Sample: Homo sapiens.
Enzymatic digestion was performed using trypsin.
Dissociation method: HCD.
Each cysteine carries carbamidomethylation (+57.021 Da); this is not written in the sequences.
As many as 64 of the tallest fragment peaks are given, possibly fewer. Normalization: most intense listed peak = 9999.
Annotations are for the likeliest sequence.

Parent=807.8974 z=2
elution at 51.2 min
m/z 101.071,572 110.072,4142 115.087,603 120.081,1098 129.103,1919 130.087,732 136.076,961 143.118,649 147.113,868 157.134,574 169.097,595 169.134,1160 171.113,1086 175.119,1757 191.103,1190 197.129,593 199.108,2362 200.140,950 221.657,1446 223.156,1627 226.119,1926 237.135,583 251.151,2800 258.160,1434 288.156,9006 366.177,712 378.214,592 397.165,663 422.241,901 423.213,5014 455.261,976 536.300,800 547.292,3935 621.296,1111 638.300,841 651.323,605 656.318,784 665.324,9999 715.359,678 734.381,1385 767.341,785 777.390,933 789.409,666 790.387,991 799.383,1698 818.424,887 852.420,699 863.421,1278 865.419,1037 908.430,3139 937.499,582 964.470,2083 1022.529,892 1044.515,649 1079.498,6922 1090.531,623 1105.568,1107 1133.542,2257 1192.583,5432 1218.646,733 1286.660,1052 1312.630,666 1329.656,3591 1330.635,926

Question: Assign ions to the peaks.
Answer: {"175.119": "y1", "621.296": "y6", "734.381": "y7", "863.421": "y8", "964.470": "y9", "1079.498": "y10", "1192.583": "y11", "665.324": "y12++", "423.213": "b3", "536.300": "b4", "651.323": "b5", "656.318": "y12-H2O++", "258.160": "a2", "799.383": "prec-NH3++", "223.156": "internal HL-CO", "237.135": "internal VH", "251.151": "internal HL", "366.177": "internal HLD", "110.072": "imm H"}

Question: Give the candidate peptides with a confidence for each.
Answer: WVHLDTEITNSSGR [firm]

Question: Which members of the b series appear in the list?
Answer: b3, b4 and b5.

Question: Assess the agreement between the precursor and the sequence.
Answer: Calculated m/z 807.8972 implies an error of +0.3 ppm.

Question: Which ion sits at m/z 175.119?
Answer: m/z: 175.119 | Ion: y1 | Description: the last residue (R), charge 1+

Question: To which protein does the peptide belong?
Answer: Membrane-associated phosphatidylinositol transfer protein 3 (PITPNM3, Q9BZ71), residues 683 to 696.